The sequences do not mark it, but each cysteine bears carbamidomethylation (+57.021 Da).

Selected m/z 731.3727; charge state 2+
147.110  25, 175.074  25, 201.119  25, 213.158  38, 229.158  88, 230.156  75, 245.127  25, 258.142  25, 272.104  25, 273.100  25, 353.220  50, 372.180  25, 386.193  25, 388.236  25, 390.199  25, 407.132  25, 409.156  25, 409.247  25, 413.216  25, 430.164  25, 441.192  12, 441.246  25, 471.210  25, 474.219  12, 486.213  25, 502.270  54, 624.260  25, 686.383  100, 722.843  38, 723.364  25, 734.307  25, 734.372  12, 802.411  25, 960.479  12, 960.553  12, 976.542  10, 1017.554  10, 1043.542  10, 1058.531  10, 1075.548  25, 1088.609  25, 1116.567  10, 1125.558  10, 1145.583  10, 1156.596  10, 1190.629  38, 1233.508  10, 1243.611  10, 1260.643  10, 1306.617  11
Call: RDFLEDALNVNR
Confidence: high
Chemical formula: C62H100N20O21; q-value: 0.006; Residues the ladder does not order: R1-D2, L4-D6, A7-L8, V10-R12
Marked peaks: y3+ = 388.24, y4+ = 502.27, y6+ = 686.38, b8+ = 960.48, y9+ = 1043.54, y10+ = 1190.63

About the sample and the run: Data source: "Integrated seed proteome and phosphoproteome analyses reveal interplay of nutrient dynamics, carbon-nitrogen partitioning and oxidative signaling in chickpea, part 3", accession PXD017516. The sample originates from Cicer arietinum. Sample details: material: seed; extract: TiO2 phosphopeptide enrichment. The peptides come from proteins digested with trypsin. MS/MS acquired on TripleTOF 6600.